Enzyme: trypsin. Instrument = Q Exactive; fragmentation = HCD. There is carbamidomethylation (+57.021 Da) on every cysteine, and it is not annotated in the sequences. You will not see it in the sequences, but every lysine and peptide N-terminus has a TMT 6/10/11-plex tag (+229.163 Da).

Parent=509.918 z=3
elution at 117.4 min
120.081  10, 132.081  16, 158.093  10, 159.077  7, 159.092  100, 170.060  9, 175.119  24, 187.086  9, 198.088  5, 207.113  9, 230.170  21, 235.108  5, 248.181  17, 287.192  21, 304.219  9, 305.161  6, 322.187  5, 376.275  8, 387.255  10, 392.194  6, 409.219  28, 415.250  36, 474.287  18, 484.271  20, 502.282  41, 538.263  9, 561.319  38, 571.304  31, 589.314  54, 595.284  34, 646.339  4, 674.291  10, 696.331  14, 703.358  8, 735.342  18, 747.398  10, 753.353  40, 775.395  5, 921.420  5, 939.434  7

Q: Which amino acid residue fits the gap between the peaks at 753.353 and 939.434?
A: Gap of 186.081 observed, consistent with residue mass 186.079 for tryptophan (W).

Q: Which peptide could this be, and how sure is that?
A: GQSSWGTGESFR [near certain, 99%]

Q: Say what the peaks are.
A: 159.092 (Imm-W); 589.314 (b4); 502.282 (b3); 753.353 (y7); 561.319 (a4); 415.250 (b2); 595.284 (y5); 571.304 (b4-H2O); 409.219 (y3); 175.119 (y1); 287.192 (b1); 230.170 (cleaved tag); 484.271 (b3-H2O); 474.287 (a3); 735.342 (y7-H2O); 696.331 (y6); 387.255 (a2); 158.093 (y1-NH3); 120.081 (Imm-F); 747.398 (a5); 207.113 (int. SF-CO); 538.263 (y4); 939.434 (y8); 159.077 (int. GT); 305.161 (y2-NH3); 392.194 (y3-NH3); 921.420 (y8-H2O); 235.108 (int. SF); 322.187 (y2); 775.395 (b5)

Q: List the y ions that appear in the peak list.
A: y1, y2, y3, y4, y5, y6, y7 and y8.

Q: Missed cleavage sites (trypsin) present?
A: No, none.

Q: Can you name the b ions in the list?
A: b1, b2, b3, b4 and b5.

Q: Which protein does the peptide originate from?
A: Lamin-B2 (LMNB2, Q03252), residues 550 to 561.